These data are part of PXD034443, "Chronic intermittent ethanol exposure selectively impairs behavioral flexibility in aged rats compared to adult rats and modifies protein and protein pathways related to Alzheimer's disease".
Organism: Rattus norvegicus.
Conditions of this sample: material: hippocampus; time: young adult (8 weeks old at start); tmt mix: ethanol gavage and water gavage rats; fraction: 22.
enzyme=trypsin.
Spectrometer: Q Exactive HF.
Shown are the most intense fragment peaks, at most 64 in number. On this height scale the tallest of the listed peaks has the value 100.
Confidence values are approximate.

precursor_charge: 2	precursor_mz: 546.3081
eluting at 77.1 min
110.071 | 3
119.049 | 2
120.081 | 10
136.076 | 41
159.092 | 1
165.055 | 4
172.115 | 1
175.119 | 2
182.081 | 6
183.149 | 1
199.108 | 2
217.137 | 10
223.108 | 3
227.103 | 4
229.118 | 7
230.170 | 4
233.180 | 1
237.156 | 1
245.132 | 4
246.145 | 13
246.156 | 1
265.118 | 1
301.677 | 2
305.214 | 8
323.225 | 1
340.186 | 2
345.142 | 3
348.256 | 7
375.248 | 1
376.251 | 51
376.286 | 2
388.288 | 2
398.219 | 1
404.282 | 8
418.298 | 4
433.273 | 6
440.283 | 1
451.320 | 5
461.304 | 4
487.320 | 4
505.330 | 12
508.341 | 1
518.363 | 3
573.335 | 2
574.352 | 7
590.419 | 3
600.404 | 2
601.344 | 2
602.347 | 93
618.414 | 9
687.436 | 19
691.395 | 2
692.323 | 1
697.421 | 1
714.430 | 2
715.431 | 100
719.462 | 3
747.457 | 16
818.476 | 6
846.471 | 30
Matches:
  [+304.2071]-APEIMLN (0.70)
Labelled peaks:
715.431: b4
602.347: b3
376.251: b1
846.471: b5
687.436: a4
246.145: y2
217.137: int IM-CO
305.214: cleaved tag
348.256: a1
229.118: y2-NH3
574.352: a3
818.476: a5
245.132: int IM
227.103: int PE
340.186: int PEI
199.108: int PE-CO
697.421: b4-H2O